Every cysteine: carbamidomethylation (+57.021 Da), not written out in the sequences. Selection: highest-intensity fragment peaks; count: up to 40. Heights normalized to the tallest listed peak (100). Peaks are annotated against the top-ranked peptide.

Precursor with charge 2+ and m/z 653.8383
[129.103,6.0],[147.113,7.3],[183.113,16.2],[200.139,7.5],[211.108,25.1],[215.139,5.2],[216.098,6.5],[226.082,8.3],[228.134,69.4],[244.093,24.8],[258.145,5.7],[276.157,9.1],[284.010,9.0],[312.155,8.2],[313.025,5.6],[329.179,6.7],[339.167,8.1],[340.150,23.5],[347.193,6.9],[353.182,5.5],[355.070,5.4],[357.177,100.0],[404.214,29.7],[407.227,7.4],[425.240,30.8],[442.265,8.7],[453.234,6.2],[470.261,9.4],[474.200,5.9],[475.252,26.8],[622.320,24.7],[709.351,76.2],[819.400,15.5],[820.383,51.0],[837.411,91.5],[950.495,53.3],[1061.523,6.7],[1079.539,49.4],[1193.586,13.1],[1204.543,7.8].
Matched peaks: y1-H2O 129.103, y1 147.113, a2 200.139, b2-NH3 211.108, int QS 216.098, int NE-H2O 226.082, b2 228.134, int NE 244.093, y2-H2O 258.145, y2 276.157, a3 329.179, b3-H2O 339.167, b3-NH3 340.150, y3 347.193, b3 357.177, y4 404.214, a4 442.265, b4-NH3 453.234, b4 470.261, y5 475.252, y6 622.320, y7 709.351, y8-H2O 819.400, y8-NH3 820.383, y8 837.411, y9 950.495, y10-H2O 1061.523, y10 1079.539, y11 1193.586
Call: LNEIQSFAGAEK
How sure: 0.99
Calculated monoisotopic mass: 1305.6565 Da | Precursor error: +4.3 ppm | Share of listed intensity explained: 88% | Organism: Homo sapiens | Observed mass: 1305.662 Da

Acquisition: The sample under study is from Homo sapiens. Fragmentation was done with HCD.